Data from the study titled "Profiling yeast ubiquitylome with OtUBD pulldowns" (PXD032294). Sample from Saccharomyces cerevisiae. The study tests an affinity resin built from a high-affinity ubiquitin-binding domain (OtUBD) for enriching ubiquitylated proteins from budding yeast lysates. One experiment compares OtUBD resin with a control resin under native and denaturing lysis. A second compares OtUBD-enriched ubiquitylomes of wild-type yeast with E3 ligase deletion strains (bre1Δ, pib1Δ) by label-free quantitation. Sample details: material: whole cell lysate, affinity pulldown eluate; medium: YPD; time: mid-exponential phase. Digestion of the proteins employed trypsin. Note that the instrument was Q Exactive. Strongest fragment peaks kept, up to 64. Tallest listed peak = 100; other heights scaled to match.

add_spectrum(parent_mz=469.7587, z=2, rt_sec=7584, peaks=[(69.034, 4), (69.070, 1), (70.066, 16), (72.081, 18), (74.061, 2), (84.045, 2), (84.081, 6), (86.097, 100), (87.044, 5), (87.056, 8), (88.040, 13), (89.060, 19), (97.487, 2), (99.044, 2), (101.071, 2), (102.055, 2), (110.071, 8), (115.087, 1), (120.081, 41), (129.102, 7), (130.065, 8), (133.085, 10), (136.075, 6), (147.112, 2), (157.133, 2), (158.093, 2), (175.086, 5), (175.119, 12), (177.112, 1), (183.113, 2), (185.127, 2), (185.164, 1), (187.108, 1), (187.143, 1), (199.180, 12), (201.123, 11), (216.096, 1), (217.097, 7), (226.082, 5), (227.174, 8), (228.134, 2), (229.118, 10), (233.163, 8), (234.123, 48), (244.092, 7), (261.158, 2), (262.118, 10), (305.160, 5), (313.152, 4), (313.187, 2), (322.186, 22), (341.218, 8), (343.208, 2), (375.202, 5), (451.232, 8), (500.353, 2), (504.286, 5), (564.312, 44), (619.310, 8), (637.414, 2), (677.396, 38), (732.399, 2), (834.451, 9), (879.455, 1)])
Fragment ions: y(1) = 175.119, y(2) = 322.186, y(3) = 451.232, y(4) = 564.312, y(5) = 677.396, b(2) = 262.118, b(3) = 375.202, y(1)-NH3 = 158.093, y(2)-NH3 = 305.160, a(1) = 87.056, a(2) = 234.123, internal IL-CO = 199.180, internal IL = 227.174, internal FI-CO = 233.163, internal FI = 261.158, immonium E-H2O = 84.045, immonium L/I = 86.097, immonium E = 102.055, immonium F = 120.081
Matches: {"NFILEFR": "very high"}
PTMs: none; Precursor error: +0.7 ppm; Matched intensity: 61%; Cleavages seen: 5 of 6; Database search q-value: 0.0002; Source protein: Minichromosome maintenance protein 5 (MCM5, P29496); Position in protein: 33-39; Protein's organism: Saccharomyces cerevisiae; Stretches of unproven order: N1-F2